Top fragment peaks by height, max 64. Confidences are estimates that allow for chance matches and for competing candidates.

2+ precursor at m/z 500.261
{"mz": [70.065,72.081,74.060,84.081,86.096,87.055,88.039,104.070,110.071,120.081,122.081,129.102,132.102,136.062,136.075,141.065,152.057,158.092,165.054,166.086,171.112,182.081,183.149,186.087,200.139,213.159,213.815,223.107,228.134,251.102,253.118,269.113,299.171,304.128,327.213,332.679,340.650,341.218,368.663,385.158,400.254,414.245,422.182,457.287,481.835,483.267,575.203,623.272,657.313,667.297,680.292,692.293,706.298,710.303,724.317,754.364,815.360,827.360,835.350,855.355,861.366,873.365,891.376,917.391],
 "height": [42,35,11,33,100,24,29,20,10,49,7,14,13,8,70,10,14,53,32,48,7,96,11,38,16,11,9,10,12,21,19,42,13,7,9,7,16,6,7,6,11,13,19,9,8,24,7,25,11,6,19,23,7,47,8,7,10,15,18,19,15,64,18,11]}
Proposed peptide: KSALPYSSF (favoured)
Ion assignments: 70.065: immonium P; 84.081: immonium K-NH3; 86.096: immonium L/I; 120.081: immonium F; 136.075: immonium Y; 166.086: y1; 253.118: y2; 400.254: b4

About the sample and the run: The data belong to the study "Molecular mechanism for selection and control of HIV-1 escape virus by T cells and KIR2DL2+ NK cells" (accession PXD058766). Organisms in this study: Homo sapiens and Human immunodeficiency virus 1. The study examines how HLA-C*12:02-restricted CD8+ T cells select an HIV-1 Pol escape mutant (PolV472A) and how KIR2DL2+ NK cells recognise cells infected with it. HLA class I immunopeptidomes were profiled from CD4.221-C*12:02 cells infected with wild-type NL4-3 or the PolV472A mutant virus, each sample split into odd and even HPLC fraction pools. Recorded for this sample: strain: CD4.221-C*12:02; material: B lymphoblastoid cells; treatment: HIV-1 NL4-3 infection; genotype: virus wild type; time: 3 days post infection; extract: HLA class I peptides (W6/32 immunoprecipitation); fraction: odd fraction pool. There was no protease digestion in this experiment. The measurements were made on Q Exactive HF.